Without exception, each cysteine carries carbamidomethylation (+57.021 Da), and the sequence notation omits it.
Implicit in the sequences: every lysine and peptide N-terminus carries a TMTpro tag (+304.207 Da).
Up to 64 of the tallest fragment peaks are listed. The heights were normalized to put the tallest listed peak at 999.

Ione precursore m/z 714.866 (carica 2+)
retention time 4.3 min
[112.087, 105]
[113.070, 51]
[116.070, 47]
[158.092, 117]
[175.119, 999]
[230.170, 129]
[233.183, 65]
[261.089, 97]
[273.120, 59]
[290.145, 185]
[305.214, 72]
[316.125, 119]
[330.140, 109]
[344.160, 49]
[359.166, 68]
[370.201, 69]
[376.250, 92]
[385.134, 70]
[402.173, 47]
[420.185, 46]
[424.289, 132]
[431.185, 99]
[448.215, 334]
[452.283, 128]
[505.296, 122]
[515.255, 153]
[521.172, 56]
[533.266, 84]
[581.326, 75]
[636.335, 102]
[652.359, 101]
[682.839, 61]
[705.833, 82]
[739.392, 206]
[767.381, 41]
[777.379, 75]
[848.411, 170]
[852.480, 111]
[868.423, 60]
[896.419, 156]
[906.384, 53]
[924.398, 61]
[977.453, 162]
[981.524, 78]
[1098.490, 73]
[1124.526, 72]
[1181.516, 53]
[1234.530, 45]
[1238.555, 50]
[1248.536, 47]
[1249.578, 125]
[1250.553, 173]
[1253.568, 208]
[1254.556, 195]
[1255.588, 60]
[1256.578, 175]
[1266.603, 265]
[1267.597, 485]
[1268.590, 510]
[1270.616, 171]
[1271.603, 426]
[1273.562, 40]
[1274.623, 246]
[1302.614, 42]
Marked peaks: {"y1": 175.119, "y2": 290.145, "y4": 448.215, "y7": 777.379, "y8": 848.411, "y9": 977.453, "b1": 452.283, "b2": 581.326, "b3": 652.359, "b4": 739.392, "b5": 852.480, "b6": 981.524, "y1-NH3": 158.092, "y2-NH3": 273.120, "y3-NH3": 330.140, "y4-NH3": 431.185, "a1": 424.289, "R-NH3 immonium": 112.087, "intact tag": 305.214}
Peptide call: FEASIETGDR [confident, 99%]
Theoretical neutral mass: 1427.7217 Da | Explained intensity: 38% | Bonds covered: 8 of 9 | Source protein: Cytosol aminopeptidase (LAP3, P28838) | Protein positions: 419-428 | Cleavage: one end was not made by the enzyme

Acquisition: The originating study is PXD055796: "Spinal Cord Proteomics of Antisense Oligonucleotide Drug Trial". Species sampled: Homo sapiens. The digestion used trypsin. Spectra from Orbitrap Astral, fragmentation method HCD.